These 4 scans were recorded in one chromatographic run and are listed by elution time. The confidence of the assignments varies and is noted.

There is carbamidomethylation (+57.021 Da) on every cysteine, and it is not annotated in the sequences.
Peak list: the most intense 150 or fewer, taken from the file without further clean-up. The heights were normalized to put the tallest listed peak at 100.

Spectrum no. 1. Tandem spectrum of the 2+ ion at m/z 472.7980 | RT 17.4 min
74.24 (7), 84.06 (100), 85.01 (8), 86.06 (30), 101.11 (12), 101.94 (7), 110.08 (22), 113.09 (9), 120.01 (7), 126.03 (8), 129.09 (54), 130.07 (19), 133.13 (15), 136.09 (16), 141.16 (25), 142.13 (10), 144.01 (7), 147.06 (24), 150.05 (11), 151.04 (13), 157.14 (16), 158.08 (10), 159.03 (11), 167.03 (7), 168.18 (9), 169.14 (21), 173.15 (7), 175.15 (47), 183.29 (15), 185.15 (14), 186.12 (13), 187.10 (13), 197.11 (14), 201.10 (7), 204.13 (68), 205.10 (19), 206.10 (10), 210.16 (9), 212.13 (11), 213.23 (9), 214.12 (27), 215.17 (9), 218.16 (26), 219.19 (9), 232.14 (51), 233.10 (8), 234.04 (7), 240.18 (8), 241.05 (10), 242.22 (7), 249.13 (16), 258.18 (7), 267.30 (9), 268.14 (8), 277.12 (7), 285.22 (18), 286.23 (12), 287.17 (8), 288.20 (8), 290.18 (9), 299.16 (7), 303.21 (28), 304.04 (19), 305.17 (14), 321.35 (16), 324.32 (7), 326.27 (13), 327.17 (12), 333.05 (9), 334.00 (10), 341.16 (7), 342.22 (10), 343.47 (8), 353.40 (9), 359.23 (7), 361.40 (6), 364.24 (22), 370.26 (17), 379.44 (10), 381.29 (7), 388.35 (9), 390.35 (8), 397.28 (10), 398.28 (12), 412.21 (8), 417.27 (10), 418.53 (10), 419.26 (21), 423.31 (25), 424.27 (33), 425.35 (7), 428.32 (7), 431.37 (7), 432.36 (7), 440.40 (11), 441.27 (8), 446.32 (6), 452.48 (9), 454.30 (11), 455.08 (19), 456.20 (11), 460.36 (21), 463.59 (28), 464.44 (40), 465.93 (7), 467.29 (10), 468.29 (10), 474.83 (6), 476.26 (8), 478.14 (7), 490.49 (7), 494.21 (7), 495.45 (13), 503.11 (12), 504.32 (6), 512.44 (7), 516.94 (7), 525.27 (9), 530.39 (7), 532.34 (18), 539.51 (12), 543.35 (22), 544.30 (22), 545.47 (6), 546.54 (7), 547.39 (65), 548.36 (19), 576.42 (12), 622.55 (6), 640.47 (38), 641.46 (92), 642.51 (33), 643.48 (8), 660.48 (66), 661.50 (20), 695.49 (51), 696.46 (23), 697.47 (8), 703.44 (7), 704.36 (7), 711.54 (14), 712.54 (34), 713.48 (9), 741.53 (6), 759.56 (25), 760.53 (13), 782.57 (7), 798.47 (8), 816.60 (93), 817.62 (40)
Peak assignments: [(532.34, "y6"), (660.48, "y7 +K"), (759.56, "y8 +V"), (816.60, "y9 +G"), (285.22, "b3 +KGV"), (640.47, "b7"), (711.54, "b8 +A"), (129.09, "y1-H2O"), (288.20, "y3-NH3"), (741.53, "y8-H2O"), (168.18, "b2-H2O"), (169.14, "b2-NH3"), (267.30, "b3-H2O"), (622.55, "b7-H2O"), (101.11, "a1"), (661.50, "y7 iso1"), (760.53, "y8 iso1"), (817.62, "y9 iso1")]
Putative peptide: KGVKAVGASK
Probability: 0.90
Also possible: KGVISTAIR, probability 0.05
More than one peptide fits the precursor and some of the fragments.
Precursor error: -0.0 ppm
Explained intensity: 19%
Protein match: Alpha-tubulin suppressor protein (TGME49_267450, S8F255)

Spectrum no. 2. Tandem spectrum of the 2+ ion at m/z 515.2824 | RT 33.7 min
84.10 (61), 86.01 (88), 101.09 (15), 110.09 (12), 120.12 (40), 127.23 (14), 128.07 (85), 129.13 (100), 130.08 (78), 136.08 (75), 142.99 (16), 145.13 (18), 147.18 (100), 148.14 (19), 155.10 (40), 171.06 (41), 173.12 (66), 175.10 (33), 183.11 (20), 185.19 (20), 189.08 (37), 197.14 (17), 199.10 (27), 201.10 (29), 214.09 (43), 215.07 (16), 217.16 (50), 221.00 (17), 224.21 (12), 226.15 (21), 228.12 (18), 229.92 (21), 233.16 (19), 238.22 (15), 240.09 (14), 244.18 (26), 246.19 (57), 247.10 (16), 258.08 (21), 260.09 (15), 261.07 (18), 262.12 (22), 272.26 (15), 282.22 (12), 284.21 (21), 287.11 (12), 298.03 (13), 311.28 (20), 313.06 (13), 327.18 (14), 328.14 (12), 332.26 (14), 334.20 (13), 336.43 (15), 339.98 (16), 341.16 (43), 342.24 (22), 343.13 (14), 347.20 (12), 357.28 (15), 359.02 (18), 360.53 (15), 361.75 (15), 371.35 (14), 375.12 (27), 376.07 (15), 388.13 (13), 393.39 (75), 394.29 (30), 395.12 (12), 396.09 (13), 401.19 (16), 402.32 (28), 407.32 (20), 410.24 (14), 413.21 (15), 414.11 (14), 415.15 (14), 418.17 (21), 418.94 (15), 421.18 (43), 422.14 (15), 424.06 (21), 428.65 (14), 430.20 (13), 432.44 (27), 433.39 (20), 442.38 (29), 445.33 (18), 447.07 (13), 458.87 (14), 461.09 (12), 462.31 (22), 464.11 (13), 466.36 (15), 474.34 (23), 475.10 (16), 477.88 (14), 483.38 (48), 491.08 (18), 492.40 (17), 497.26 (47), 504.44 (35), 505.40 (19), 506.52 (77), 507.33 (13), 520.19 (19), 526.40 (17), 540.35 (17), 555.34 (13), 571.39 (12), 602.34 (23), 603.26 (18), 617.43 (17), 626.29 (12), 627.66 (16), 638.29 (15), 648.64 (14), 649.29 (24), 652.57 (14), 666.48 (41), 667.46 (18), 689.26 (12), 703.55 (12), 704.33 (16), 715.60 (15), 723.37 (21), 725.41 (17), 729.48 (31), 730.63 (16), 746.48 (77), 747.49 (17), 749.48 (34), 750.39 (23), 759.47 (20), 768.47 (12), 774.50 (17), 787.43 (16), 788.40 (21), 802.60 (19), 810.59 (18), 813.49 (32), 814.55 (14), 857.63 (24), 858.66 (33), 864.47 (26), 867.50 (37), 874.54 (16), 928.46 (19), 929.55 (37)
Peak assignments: -
Putative peptide: unknown

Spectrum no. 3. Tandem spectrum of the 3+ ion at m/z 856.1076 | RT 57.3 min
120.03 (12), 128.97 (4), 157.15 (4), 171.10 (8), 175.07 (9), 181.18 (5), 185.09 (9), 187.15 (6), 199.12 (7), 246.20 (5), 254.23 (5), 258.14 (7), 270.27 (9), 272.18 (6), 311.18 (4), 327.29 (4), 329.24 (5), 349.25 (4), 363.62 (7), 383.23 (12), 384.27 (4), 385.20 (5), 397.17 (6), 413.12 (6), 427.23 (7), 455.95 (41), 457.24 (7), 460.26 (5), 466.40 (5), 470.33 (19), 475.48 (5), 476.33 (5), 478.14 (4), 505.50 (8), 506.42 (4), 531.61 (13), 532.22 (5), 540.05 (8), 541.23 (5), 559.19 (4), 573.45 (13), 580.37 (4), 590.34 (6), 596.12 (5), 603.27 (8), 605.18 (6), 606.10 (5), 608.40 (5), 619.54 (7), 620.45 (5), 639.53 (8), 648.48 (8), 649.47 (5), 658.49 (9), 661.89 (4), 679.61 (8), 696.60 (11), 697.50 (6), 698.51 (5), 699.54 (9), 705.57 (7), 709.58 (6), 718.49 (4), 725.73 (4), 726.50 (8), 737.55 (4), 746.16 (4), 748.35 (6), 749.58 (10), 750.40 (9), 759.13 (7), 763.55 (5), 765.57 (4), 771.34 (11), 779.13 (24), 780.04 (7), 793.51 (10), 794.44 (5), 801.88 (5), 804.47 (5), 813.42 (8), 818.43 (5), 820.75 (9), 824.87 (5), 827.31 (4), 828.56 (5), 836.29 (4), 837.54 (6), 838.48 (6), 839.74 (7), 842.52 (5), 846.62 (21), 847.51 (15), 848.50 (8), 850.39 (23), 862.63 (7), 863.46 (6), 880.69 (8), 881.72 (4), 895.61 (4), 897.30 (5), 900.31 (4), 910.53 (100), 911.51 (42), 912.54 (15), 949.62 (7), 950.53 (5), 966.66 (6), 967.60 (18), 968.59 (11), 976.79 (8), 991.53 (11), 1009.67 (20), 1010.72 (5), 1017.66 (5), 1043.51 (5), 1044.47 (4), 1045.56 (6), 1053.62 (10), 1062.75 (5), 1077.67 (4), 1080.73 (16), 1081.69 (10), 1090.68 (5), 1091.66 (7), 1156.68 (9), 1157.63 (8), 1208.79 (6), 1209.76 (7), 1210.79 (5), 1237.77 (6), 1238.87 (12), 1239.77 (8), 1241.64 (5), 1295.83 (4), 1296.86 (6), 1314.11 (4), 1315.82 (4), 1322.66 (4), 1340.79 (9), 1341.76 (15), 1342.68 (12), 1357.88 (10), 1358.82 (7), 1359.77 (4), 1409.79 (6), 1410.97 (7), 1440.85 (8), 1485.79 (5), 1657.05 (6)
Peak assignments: -
Putative peptide: no peptide assigned

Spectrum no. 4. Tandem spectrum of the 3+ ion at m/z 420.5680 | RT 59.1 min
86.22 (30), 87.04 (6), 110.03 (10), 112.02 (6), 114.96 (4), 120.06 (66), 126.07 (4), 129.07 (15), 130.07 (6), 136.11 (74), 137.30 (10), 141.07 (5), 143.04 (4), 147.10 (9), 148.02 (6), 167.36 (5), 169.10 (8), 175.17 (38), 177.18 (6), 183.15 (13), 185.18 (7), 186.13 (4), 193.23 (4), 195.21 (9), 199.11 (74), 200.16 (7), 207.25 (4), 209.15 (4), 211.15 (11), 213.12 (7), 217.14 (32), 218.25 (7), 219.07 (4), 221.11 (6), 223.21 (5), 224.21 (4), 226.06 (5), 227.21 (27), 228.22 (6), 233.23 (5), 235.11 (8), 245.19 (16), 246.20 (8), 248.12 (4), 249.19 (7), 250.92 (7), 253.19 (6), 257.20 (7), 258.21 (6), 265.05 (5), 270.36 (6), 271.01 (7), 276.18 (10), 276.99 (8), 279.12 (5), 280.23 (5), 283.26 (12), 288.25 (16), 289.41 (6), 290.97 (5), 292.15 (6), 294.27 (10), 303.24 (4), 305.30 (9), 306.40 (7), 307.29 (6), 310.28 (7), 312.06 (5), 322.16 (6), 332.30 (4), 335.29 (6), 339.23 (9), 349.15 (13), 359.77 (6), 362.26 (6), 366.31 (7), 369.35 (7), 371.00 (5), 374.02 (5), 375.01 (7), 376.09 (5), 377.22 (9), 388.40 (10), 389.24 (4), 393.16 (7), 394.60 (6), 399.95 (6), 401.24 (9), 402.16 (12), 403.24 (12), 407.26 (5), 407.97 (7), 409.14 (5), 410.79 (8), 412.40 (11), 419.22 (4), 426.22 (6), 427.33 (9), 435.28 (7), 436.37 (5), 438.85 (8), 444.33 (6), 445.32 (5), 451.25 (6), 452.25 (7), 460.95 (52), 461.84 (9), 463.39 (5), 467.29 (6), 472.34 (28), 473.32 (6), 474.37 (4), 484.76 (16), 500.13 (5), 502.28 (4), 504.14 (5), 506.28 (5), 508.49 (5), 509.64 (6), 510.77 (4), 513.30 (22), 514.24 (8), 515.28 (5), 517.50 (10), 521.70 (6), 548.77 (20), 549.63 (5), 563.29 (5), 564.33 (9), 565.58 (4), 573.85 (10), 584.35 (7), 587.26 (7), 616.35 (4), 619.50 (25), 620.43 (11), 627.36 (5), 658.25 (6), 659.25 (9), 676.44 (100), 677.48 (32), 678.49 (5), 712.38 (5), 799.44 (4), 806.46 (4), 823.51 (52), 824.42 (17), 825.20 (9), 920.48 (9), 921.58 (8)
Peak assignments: [(175.17, "y1 +R"), (426.22, "y3 +NH"), (513.30, "y4 +S"), (676.44, "y5 +Y"), (823.51, "y6 +F"), (412.40, "y6(2+)"), (920.48, "y7 +P"), (460.95, "y7(2+)"), (517.50, "y8(2+) +L"), (573.85, "y9(2+) +I"), (227.21, "b2 +LI"), (584.35, "b5 +LPF"), (199.11, "a2"), (86.22, "imm(L/I)"), (110.03, "imm(H)"), (120.06, "imm(F)"), (136.11, "imm(Y)"), (514.24, "y4 iso1"), (677.48, "y5 iso1"), (824.42, "y6 iso1")]
Putative peptide: LILPFYSNHR
Probability: 0.95
Precursor error: -0.1 ppm
Explained intensity: 41%
Protein match: Phosphodiesterase/alkaline phosphatase D family protein (TGME49_265830, S8EW74)

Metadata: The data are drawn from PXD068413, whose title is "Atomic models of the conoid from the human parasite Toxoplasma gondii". The sample was sourced from Toxoplasma gondii. For digestion, trypsin was used. Recorded on Orbitrap Eclipse. Expect fragment mass errors of up to 0.5 m/z.